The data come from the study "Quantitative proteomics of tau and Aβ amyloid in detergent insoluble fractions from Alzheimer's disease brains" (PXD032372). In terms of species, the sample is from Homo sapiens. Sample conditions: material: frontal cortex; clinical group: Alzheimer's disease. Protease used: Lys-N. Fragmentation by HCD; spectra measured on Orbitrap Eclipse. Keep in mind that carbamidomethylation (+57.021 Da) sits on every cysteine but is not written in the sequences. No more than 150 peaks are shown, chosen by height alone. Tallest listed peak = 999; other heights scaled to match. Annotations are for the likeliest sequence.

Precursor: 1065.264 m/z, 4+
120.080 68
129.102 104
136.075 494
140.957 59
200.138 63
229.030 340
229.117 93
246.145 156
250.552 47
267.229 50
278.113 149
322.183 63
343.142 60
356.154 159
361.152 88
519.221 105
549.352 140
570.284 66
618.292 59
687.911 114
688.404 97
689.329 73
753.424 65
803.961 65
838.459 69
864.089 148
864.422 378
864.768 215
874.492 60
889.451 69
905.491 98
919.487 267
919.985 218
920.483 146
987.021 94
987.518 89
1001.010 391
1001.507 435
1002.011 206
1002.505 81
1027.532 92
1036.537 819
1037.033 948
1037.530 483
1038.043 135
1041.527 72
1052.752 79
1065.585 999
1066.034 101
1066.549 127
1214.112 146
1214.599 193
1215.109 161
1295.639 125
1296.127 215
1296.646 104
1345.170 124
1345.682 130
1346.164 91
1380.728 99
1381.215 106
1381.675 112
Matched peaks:
y2: 246.15
b5: 549.35
b12^2: 687.91
b13^2: 753.42
b14^2: 803.96
b16^2: 919.49
b17^2: 1001.01
b18^2: 1036.54
b22^2: 1214.11
b23^2: 1295.64
b23^3: 864.09
b24^2: 1345.17
y2-NH3: 229.12
y7-H2O: 864.42
b18-H2O^2: 1027.53
internal NY: 278.11
internal SSW-H2O: 343.14
internal PSGN: 356.15
internal SSW: 361.15
internal PSGNY: 519.22
internal PSGNYV: 618.29
Imm-Y: 136.08
b16^2+i: 919.99
b16^2+2i: 920.48
b17^2+i: 1001.51
b17^2+2i: 1002.01
b17^2+3i: 1002.51
b18^2+i: 1037.03
b18^2+2i: 1037.53
b24^2+i: 1345.68
Ranking: {"KVHAIPLRSSWVMTCAYAPSGNYVACGGLDNICSIYNL": "very likely"}
Modified residues: only the fixed ones
Calculated mass: 4257.0268 Da
Cleavages seen: 11 of 37
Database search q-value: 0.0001
Protein: Guanine nucleotide-binding protein G(I)/G(S)/G(T) subunit beta-1 (GNB1, P62873)
Precursor neutral mass: 4257.027 Da
Residues whose order the peaks leave open: K1-I5, P6-V12, C15-A16, P19-N22, A25-Y36, N37-L38